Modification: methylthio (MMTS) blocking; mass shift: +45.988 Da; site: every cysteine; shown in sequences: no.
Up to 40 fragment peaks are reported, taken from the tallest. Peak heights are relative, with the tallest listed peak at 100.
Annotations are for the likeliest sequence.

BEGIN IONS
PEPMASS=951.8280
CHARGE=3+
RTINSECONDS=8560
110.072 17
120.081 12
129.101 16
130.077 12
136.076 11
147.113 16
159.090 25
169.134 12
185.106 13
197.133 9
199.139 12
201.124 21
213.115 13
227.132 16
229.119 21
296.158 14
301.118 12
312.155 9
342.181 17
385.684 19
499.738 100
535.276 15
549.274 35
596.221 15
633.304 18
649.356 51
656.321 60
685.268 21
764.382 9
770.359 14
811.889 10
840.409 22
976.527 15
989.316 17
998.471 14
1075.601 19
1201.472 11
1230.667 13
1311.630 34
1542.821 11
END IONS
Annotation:
mz,ion
147.113,y1 +K
649.356,y5
764.382,y6 +D
976.527,y8 +LV
1075.601,y9 +V
1542.821,y14
633.304,b5
770.359,b6 +H
385.684,b6^2
998.471,b8 +ID
499.738,b8^2
549.274,b9^2 +V
1311.630,b11 +VD
656.321,b11^2
811.889,b14^2 +PVD
840.409,b15^2 +G
129.101,y1-H2O
535.276,y4-NH3
201.124,internal ID-CO
229.119,internal ID
312.155,internal VDP
110.072,Imm-H
120.081,Imm-F
136.076,Imm-Y
Candidate sequences:
1. RDFVDHIDVVDPVDGVVLVDPEYLK	99%
Modifications: none; Molecular formula: C130H201N31O41; Calculated mass: 2852.4596 Da; Mass error: +0.9 ppm; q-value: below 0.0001; Protein: Beta-arrestin-1 (LOC107051449, A0A8V0XCX3); Location: 25-49; Taxon: Gallus gallus; Neutral mass: 2852.462 Da

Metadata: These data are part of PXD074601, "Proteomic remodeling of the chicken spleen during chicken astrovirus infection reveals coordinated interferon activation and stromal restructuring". Sample: Gallus gallus. Sample conditions: strain: specific-pathogen-free White Leghorn; material: spleen; time: 4 days post-infection. The protease used was trypsin. The measurements were made on Q Exactive.